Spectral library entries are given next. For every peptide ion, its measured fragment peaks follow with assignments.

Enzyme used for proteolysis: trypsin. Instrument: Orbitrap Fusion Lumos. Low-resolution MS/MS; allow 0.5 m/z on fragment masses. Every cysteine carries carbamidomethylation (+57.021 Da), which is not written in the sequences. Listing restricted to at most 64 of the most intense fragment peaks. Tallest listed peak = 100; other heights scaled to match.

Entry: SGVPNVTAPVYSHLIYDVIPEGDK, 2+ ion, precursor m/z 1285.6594
129.1 4 y1-H2O
147.1 6 y1
175.2 4
212.1 26
227.3 5
229.2 6
244.2 4
283.3 9
284.1 6
311.2 30
319.2 15 y3
341.4 4
367.3 4
391.1 4
394.2 13
398.3 8
399.2 12
412.2 13
417.2 8
427.4 4 a5
438.2 5 b5-NH3
448.3 5 y4
455.3 7 b5
465.3 9
466.2 5
483.3 10
509.3 5
526.4 7 a6
527.3 13 y5-H2O
537.4 4 b6-NH3
542.1 4
545.2 100 y5
546.3 10 y5 isotope
554.3 11 b6
556.3 5
584.2 6
614.3 5
627.3 4 a7
637.4 4 b7-H2O
655.5 5
658.3 10 y6
689.2 4
691.2 6
697.4 8
708.4 6 b8-H2O
726.4 10 b8
757.4 10 y7
760.5 4
768.4 4
785.8 7
802.5 5
810.5 6
872.5 5 y8
923.3 4
929.4 4
941.6 4
991.4 4
1035.5 8 y9
1057.6 4 a11
1088.6 5
1148.7 4 y10
1164.0 7
1187.7 7
1261.7 4 y11
Confidence in the match: near certain, 99%